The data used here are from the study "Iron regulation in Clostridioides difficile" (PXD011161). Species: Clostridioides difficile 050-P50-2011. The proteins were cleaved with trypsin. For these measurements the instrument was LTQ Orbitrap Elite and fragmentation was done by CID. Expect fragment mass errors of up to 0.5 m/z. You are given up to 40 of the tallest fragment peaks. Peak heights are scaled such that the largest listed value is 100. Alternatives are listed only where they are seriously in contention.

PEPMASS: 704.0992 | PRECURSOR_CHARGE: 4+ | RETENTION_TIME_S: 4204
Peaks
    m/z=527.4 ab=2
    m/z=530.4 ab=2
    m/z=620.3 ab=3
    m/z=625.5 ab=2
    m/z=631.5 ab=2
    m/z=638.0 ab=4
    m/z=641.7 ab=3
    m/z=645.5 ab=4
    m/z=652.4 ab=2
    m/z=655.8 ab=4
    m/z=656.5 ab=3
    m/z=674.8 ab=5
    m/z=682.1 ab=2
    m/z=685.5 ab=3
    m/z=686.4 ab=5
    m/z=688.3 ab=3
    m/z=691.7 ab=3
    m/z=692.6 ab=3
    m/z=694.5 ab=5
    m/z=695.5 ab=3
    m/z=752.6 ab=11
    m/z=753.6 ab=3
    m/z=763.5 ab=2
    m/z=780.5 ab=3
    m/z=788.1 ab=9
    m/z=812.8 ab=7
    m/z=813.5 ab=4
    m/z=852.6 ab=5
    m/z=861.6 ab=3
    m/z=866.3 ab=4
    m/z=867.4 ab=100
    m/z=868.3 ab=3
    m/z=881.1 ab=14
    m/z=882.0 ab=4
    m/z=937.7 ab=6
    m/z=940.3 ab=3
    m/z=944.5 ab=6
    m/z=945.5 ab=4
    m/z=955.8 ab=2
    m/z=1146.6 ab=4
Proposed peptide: TLYDRYQLGEAVDFANIDKAPEER
Match confidence: fairly confident
Also possible: -
Formula: C124H189N33O42 | Theoretical neutral mass: 2812.3668 Da | Precursor error: +0.3 ppm | Bond coverage: 7 of 23 | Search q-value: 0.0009 | Taxon: Clostridioides difficile | Residues whose order the peaks leave open: T1-L2, Y3-Q7, V12-A20, P21-R24
Fragment ions: 530.4 y4; 752.6 y13^2; 788.1 y14^2; 852.6 y15^2; 881.1 y16^2; 937.7 y17^2; 867.4 y22^3